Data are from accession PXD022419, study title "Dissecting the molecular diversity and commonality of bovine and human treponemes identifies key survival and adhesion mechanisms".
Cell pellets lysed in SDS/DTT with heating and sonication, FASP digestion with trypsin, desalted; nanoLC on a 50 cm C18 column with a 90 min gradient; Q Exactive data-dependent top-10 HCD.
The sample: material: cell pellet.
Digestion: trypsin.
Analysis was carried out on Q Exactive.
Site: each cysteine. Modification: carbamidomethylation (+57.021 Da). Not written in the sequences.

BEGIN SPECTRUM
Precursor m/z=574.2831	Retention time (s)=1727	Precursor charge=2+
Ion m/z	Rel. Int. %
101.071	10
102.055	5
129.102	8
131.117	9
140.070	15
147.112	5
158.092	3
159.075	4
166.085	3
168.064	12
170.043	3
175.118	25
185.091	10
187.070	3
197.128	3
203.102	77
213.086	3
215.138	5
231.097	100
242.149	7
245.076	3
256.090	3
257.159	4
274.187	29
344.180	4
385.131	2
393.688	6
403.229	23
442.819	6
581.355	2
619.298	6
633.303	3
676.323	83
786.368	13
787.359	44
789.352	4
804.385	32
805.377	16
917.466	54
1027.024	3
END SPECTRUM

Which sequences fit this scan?
1) TEIQGTDEVR	very high

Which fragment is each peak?
y1: 175.118
y2: 274.187
y3: 403.229
y5: 619.298
y6: 676.323
y7: 804.385
y8: 917.466
b2: 231.097
b3: 344.180
y1-NH3: 158.092
y2-NH3: 257.159
y7-H2O: 786.368
y7-NH3: 787.359
y7-H2O^2: 393.688
b2-H2O: 213.086
a2: 203.102
GT internal: 159.075
IQ internal: 242.149
DE internal: 245.076
immonium Q: 101.071
immonium E: 102.055

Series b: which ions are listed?
b2 and b3.

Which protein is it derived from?
Uncharacterized protein (HMPREF9195_01905, A0AA87TEF7, Treponema medium), residues 64 to 73.